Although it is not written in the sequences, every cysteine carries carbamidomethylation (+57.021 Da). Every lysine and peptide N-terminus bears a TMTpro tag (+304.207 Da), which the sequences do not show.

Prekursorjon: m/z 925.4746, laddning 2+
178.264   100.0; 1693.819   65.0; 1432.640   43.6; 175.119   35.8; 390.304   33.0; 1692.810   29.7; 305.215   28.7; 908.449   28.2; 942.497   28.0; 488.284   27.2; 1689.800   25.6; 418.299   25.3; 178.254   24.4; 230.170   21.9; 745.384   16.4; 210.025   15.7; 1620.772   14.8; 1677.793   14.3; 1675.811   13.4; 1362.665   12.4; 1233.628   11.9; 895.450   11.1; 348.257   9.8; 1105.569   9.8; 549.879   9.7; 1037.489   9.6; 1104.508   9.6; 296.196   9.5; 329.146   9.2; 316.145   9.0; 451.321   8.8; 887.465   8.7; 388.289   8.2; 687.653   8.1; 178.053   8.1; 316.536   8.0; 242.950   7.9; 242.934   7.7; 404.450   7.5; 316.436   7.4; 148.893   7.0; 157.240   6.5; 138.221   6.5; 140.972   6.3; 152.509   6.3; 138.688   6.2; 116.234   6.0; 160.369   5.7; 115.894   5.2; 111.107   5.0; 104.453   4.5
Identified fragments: 175.119 y1, 488.284 y4, 745.384 y7, 908.449 y8, 1037.489 y9, 1432.640 y14, 418.299 b1, 942.497 b7, 1105.569 b8, 1233.628 b10, 1362.665 b11, 1675.811 b14, 390.304 a1, 329.146 internal GAEA, 305.215 cleaved tag
Best hit: IGGH[+15.9949]GAEYGAEALER, probability 70% or anything else, probability 30%
Observed mass: 1848.935 Da

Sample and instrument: Organism of origin: Mus musculus. Conditions of this sample: material: heart. Enzyme: trypsin. The measurements used Orbitrap Fusion Lumos as the mass spectrometer and HCD for fragmentation.